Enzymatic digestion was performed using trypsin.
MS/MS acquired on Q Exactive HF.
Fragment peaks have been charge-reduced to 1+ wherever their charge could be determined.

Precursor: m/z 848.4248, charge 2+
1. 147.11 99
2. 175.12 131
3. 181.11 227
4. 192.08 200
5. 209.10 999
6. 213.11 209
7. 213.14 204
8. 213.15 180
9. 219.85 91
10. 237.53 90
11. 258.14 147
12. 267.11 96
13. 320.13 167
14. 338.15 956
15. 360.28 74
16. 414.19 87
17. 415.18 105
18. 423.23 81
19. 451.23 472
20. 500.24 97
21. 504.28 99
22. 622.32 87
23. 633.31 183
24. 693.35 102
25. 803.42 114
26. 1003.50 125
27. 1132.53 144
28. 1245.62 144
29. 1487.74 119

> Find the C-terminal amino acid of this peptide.
Lysine, written K.

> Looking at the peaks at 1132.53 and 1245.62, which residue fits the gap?
For a gap of 113.09, the match is leucine or isoleucine (L/I), with residue mass 113.08.

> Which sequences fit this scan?
AHELIEAEGIEDIEK
Confidence in the match: high, 99%

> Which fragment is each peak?
147.11 y1
181.11 a2
209.10 b2
258.14 y2-H2O
267.11 internal-HE
320.13 b3-H2O
338.15 b3
415.18 internal-GIED
423.23 a4
451.23 b4
504.28 y4
633.31 y5
693.35 b6
803.42 y7
1003.50 y9
1132.53 y10
1245.62 y11
1487.74 y13

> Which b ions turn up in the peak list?
b2, b3, b4 and b6.

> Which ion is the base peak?
At m/z 209.10: b2, corresponding to the first 2 residues (AH), charge 1+.

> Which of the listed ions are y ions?
y1, y4, y5, y7, y9, y10, y11 and y13.

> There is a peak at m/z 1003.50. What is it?
m/z 1003.50 is identified as y9, representing the last 9 residues (AEGIEDIEK), charge 1+.